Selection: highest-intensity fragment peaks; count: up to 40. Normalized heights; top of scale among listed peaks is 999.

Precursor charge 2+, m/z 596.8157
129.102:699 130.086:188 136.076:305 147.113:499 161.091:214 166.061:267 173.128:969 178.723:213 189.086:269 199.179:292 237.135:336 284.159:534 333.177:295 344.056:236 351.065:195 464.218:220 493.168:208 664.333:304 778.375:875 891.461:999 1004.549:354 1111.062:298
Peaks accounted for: y1+ +K (147.113), y3+ +GE (333.177), y4+ +M (464.218), y6+ +SI (664.333), y7+ +N (778.375), y8+ +L (891.461), y9+ +L (1004.549), b2+ +ST (189.086), y1-H2O+ (129.102), y1-NH3+ (130.086), b3-H2O+ (284.159), a2+ (161.091)
Top hit: STLLNSIMGEK (confidence 99%)
PTMs: none; Bond coverage: 7 of 10; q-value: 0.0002; Neutral mass: 1191.617 Da; Residues the ladder does not order: S1-T2, S6-I7, G9-E10

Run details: This one is from Eubacterium maltosivorans. Eubacterium maltosivorans, a human gut bacterium, was grown on different quaternary amines (carnitine, choline, betaine) and a further condition to identify proteins such as trimethylamine methyltransferases and bacterial microcompartment proteins involved in their degradation. Each condition was done in two biological replicates and analysed by shotgun proteomics. The sample: material: cells; medium: basal medium with 2.5 g/L peptone and 2.5 g/L yeast extract; time: late exponential phase. Protease for the digest: trypsin. How were the spectra acquired? On Orbitrap Exploris 480, using HCD.